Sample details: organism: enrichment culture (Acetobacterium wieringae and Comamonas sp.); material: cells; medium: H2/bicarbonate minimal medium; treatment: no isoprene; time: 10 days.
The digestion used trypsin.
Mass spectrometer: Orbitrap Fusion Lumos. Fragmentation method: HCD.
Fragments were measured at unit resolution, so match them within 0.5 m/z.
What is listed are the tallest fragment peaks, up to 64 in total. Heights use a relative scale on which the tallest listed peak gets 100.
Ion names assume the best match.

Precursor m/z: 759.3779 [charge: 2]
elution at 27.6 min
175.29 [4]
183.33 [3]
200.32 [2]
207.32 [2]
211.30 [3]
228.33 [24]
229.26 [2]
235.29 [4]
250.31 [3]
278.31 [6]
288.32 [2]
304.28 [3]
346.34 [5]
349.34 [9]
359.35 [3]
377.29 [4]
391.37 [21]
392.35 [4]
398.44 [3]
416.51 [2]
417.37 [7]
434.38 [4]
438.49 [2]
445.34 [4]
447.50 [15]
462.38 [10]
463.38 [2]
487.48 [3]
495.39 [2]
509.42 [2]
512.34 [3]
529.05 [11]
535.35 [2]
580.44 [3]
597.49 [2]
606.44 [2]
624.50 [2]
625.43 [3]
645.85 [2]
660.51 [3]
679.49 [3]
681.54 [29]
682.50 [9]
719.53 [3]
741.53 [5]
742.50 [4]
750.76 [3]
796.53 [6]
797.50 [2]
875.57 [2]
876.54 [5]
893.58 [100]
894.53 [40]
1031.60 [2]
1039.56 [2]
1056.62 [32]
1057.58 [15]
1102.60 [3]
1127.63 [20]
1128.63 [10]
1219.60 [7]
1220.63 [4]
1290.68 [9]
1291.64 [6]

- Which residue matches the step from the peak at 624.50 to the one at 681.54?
  The spacing of 57.04 matches glycine (G), whose residue mass is 57.02.

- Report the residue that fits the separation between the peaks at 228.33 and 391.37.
  The step is 163.04; tyrosine (Y) has residue mass 163.06 and matches it.

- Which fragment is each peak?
  175.29 (y1 +R); 288.32 (y2 +I); 359.35 (y3 +A); 487.48 (y4 +Q); 624.50 (y5 +H); 681.54 (y6 +G); 796.53 (y7 +D); 893.58 (y8 +P); 447.50 (y8(2+)); 1056.62 (y9 +Y); 529.05 (y9(2+)); 1127.63 (y10 +A); 1290.68 (y11 +Y); 228.33 (b2 +LN); 391.37 (b3 +Y); 462.38 (b4 +A); 625.43 (b5 +Y); 1031.60 (b9); 606.44 (y5-H2O); 875.57 (y8-H2O); 1039.56 (y9-NH3); 211.30 (b2-NH3); 445.34 (b4-NH3); 200.32 (a2); 434.38 (a4); 597.49 (a5); 392.35 (b3 iso1); 463.38 (b4 iso1); 682.50 (y6 iso1); 797.50 (y7 iso1); 1057.58 (y9 iso1); 1128.63 (y10 iso1); 1291.64 (y11 iso1)

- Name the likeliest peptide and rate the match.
  1. LNYAYPDGHQAIR | confident, 99%